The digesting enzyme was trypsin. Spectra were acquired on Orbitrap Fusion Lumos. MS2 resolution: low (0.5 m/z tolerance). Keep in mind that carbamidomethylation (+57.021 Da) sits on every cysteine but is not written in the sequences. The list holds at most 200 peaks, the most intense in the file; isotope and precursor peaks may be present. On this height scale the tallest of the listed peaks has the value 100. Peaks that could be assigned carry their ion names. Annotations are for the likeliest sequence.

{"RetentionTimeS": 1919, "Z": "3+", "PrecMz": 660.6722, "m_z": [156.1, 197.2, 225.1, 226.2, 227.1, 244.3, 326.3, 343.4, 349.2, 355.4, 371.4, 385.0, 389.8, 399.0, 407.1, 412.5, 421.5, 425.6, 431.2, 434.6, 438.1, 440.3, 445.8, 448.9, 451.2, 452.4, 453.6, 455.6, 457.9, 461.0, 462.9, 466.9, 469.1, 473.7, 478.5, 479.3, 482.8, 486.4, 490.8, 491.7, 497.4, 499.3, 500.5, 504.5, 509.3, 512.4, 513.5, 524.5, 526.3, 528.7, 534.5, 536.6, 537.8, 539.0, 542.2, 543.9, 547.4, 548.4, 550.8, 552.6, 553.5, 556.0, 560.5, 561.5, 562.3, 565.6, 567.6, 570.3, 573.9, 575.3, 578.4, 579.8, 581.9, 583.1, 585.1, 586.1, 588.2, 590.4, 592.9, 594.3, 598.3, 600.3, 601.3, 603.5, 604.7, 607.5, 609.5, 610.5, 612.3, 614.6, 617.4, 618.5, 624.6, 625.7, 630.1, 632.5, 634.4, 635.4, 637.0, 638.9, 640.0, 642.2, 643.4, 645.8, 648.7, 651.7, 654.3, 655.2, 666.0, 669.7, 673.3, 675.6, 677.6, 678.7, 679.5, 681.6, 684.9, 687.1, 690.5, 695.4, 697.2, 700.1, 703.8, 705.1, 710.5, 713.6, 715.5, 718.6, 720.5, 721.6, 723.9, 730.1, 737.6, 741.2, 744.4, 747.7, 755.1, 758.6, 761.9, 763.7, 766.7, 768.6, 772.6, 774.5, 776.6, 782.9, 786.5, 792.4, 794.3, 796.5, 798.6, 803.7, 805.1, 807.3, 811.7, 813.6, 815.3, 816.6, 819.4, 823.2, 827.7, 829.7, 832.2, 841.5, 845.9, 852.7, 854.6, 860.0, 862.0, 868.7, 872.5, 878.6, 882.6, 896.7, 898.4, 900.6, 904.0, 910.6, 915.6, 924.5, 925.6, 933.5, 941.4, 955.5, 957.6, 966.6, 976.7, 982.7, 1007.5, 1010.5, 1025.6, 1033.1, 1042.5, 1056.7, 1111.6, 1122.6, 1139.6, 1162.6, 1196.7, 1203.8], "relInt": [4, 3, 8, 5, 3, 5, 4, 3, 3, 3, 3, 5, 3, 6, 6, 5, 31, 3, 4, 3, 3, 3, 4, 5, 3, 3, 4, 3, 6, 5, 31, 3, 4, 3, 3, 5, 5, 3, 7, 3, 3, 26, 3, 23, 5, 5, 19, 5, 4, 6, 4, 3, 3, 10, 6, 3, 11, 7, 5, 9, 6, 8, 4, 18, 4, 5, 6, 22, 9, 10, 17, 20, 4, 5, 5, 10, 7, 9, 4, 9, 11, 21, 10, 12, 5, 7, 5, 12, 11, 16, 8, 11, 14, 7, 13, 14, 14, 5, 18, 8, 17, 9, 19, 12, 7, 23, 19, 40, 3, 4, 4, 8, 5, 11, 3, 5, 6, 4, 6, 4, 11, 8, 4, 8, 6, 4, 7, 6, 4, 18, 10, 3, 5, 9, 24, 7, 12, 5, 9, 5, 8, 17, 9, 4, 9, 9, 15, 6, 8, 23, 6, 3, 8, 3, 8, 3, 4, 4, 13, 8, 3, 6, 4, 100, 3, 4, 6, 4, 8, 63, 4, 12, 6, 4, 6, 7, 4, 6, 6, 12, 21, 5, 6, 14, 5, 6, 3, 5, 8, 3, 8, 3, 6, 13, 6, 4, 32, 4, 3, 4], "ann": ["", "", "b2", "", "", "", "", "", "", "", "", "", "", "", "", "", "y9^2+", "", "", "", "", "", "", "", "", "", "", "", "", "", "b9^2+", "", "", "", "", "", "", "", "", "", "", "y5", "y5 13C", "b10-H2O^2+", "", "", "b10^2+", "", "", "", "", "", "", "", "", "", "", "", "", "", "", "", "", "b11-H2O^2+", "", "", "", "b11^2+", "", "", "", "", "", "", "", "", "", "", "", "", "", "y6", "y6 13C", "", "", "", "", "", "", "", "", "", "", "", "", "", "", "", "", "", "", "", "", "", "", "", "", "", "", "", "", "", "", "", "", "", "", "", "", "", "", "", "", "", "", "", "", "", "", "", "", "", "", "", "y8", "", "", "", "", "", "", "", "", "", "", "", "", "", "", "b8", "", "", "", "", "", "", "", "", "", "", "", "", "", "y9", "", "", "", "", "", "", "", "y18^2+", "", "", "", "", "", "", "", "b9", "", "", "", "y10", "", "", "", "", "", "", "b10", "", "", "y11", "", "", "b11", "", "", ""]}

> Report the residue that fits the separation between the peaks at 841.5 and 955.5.
Gap of 114.0 observed, consistent with residue mass 114.0 for asparagine (N).

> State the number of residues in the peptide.
Length: 20 residues.

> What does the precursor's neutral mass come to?
Applying (m/z − 1.00728) × 3 yields 1978.995 Da.

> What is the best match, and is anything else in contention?
  SHARTGSVQTNPSGTPVAGR (99%)

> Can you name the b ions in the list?
b2, b8, b9, b10 and b11.

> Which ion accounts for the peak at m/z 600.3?
At m/z 600.3: y6, corresponding to the last 6 residues (TPVAGR), charge 1+.